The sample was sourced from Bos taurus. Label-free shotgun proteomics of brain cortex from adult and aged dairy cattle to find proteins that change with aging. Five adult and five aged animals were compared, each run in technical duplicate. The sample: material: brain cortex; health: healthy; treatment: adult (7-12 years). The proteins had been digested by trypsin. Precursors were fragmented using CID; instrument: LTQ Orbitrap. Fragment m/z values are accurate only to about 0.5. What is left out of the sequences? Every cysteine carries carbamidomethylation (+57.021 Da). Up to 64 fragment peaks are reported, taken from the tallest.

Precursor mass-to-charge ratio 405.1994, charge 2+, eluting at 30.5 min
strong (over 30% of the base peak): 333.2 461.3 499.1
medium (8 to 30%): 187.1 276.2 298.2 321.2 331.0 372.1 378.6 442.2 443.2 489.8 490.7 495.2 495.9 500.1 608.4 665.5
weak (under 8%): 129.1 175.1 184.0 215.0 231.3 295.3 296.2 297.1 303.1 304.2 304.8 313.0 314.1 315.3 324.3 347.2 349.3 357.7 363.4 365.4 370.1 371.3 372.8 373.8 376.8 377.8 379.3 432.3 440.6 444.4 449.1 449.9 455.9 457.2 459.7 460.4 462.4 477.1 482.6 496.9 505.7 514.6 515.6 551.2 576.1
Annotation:
ion	m/z
y1 +R	175.1
y2 +T	276.2
y3 +G	333.2
y4 +Q	461.3
y5 +F	608.4
y6 +G	665.5
b4	349.3
b5 +Q	477.1
y3-H2O	315.3
a4	321.2
y4 13C	462.4
Sequences that fit:
1. GSGFQGTR | 99%
Error: +1.8 ppm
Share of listed intensity explained: 35%
Bond coverage: 6 of 7
Order not shown by the fragments: G1-S2